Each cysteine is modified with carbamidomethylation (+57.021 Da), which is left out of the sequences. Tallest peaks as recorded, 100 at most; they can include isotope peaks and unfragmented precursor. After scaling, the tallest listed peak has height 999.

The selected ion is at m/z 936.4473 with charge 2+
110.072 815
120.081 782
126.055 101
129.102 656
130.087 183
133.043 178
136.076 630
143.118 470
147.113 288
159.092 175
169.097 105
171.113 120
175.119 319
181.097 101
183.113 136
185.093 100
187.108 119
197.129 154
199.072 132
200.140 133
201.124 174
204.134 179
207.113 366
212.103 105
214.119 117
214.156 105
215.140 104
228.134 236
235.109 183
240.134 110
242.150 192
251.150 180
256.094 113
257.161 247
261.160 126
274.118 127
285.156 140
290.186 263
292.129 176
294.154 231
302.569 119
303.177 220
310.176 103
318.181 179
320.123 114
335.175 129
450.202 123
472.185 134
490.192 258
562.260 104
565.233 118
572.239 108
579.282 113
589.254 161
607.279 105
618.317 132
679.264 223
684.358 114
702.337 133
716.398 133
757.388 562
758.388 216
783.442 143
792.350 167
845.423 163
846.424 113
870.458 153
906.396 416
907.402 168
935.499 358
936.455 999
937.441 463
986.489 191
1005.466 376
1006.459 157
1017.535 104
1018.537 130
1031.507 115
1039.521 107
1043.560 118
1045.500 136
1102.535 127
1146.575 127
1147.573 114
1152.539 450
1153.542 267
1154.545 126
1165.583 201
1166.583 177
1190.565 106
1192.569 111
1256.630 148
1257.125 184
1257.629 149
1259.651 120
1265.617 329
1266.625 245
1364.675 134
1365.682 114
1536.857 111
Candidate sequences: {"SFGSEVLFVNLNDDMGK": 0.99}
Theoretical neutral mass: 1870.8771 Da
Precursor mass error: +1.6 ppm
Share of listed intensity explained: 34%
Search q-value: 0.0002
Source protein: Apolipophorin (GEV33_014302, A0A8J6LD42)
Protein positions: 750-766
Precursor neutral mass: 1870.880 Da
Residues the ladder does not order: S1-F2, S4-E5
Peak annotations: 120.081 = immonium F; 129.102 = y1-18; 130.087 = y1-17; 147.113 = y1; 187.108 = y2-17; 204.134 = y2; 207.113 = a2; 235.109 = b2; 274.118 = b3-18; 292.129 = b3; 335.175 = y3; 450.202 = y4; 490.192 = b5-18; 565.233 = y5; 589.254 = b6-18; 607.279 = b6; 679.264 = y6; 702.337 = b7-18; 792.350 = y7; 906.396 = y8; 907.402 = y8 13C; 1005.466 = y9; 1152.539 = y10; 1153.542 = y10 13C; 1154.545 = y10 13C2; 1265.617 = y11; 1266.625 = y11 13C; 1364.675 = y12; 1365.682 = y12 13C

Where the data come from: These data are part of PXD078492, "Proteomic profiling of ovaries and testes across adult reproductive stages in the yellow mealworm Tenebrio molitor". The sample derives from Tenebrio molitor. The sample: material: ovary; time: 1 days post-eclosion. The protease here was trypsin. Instrument = Q Exactive HF; fragmentation = HCD.